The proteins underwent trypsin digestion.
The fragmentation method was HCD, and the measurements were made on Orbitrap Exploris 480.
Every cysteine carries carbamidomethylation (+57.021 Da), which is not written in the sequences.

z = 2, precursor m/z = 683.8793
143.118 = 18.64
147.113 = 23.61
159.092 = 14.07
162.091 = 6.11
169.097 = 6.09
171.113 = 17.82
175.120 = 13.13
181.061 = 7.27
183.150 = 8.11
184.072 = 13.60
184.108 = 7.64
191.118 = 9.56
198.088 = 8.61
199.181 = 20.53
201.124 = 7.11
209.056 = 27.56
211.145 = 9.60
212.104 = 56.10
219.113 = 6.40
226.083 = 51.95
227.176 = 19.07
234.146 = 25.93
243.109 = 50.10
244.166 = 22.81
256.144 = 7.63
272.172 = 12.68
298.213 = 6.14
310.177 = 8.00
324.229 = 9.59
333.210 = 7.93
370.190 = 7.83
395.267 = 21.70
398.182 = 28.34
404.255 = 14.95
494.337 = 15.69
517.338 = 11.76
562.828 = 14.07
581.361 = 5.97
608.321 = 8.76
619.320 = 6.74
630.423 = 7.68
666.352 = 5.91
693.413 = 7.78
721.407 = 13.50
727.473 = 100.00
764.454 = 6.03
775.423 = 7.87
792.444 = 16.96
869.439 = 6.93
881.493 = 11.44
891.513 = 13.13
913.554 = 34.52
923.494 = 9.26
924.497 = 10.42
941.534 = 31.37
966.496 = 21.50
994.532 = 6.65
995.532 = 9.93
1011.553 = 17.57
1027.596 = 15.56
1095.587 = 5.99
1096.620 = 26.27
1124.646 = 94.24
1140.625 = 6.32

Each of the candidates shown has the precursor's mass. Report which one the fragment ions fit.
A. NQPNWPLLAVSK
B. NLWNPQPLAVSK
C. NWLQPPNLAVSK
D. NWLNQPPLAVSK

Option A.

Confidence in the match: 0.99
Peaks accounted for: 727.473: y7 | 1124.646: y10 | 212.104: internal PN | 226.083: b2-NH3 | 243.109: b2 | 913.554: y8 | 398.182: internal PNW | 234.146: y2 | 147.113: y1 | 395.267: internal PLLA | 199.181: internal LL-CO | 227.176: internal LL | 143.118: internal AV-CO | 171.113: internal AV | 494.337: internal PLLAV | 1027.596: y9 | 404.255: y4 | 159.092: imm. W | 562.828: y10^2+ | 721.407: internal PNWPLL | 517.338: y5 | 211.145: internal PL | 324.229: internal PLL | 608.321: internal PNWPL | 183.150: internal PL-CO | 630.423: y6 | 184.108: internal PN-CO | 298.213: internal LLA